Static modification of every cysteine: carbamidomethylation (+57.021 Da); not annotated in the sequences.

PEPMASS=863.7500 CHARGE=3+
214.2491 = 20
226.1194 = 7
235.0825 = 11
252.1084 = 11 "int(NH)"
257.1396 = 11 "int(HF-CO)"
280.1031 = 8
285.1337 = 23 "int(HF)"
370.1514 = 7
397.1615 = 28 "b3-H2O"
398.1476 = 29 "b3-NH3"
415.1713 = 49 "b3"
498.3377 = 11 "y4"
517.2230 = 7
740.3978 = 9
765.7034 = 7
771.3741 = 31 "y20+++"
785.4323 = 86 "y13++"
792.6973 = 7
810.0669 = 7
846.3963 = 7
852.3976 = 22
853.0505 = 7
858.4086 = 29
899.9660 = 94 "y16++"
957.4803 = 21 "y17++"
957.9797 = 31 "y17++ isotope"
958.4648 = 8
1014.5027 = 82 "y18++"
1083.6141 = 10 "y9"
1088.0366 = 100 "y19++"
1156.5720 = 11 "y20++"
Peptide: YNHFNDGGDCGLRETQINPLLR, very likely, 90%
Mods: only the fixed ones
Theoretical neutral mass: 2588.2190 Da
Cleavages seen: 8 of 21
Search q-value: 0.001

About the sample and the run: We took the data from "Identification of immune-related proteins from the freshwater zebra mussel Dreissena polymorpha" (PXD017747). Organism(s): Dreissena polymorpha. Protein digestion was performed with trypsin. Measurements were performed with Q Exactive HF as the instrument.